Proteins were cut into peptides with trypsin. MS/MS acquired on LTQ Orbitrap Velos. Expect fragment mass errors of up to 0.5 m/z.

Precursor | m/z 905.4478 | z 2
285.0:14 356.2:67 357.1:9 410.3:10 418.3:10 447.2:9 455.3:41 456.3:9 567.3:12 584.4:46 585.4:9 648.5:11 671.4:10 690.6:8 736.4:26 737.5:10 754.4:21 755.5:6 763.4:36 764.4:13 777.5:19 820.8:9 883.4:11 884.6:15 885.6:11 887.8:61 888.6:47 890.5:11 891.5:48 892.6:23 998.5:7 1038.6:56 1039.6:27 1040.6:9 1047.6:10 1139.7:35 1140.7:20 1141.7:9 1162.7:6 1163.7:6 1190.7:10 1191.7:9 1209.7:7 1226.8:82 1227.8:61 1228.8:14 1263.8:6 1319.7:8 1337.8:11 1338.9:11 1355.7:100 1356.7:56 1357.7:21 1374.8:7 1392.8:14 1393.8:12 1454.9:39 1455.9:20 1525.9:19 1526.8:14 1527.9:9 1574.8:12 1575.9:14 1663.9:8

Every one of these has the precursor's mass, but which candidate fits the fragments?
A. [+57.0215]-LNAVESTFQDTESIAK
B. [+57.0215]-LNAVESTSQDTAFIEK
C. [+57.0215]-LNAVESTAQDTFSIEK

A: [+57.0215]-LNAVESTFQDTESIAK. Matched fragment ions of the b and y series: 21 for A, 14 for B and 14 for C.

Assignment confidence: 85%
Peak labels: b3 356.2, b3 M+1 357.1, y4 418.3, b4 455.3, b4 M+1 456.3, b5-NH3 567.3, b5 584.4, b5 M+1 585.4, y6 648.5, b6 671.4, b7-H2O 754.4, y7 763.4, y7 M+1 764.4, y15++ 820.8, y8 891.5, y8 M+1 892.6, y9 1038.6, y9 M+1 1039.6, b9 1047.6, y10 1139.7, y10 M+1 1140.7, b10 1162.7, y11-NH3 1209.7, y11 1226.8, y11 M+1 1227.8, b11 1263.8, y12 1355.7, y12 M+1 1356.7, b12-H2O 1374.8, b12 1392.8, b12 M+1 1393.8, y13 1454.9, y13 M+1 1455.9, y14 1525.9, y14 M+1 1526.8, b14-H2O 1574.8, b15 1663.9